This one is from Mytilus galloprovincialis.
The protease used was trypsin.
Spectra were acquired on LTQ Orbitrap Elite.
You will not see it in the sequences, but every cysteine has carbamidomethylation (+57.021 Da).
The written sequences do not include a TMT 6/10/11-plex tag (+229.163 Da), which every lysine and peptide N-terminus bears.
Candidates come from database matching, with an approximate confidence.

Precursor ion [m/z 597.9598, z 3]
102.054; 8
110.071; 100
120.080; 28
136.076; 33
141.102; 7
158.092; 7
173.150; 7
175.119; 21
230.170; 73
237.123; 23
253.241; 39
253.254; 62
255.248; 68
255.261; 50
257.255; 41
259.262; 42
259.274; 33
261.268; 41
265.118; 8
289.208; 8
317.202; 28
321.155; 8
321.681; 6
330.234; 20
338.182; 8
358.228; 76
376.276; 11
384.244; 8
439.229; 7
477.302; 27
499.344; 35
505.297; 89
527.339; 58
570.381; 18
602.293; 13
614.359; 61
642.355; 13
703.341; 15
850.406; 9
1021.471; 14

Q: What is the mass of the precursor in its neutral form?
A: 1790.858 Da, the result of (m/z minus 1.00728) times 3.

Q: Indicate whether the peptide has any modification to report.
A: No, none to report.

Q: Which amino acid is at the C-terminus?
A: Arginine, i.e. R.

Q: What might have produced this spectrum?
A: QFHEGNFTYTYR (0.99)

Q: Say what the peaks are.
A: 102.054 Imm-E, 110.071 Imm-H, 120.080 Imm-F, 136.076 Imm-Y, 158.092 y1-NH3+, 175.119 y1+, 230.170 whole tag, 237.123 internal TY-CO, 265.118 internal TY, 321.155 y2-NH3+, 321.681 b3++, 330.234 a1+, 338.182 y2+, 358.228 b1+, 439.229 y3+, 477.302 a2+, 505.297 b2+, 602.293 y4+, 614.359 a3+, 642.355 b3+, 703.341 y5+, 850.406 y6+, 1021.471 y8+

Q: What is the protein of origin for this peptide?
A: DNA replication licensing factor MCM5 (MGAL_10B047992, A0A8B6GSE3), residues 41 to 52.

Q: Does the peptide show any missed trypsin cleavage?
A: No missed cleavages.

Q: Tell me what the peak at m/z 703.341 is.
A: At m/z 703.341 the ion is y5+, which denotes the last 5 residues (TYTYR), charge 1+.

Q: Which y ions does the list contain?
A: y1, y2, y3, y4, y5, y6 and y8.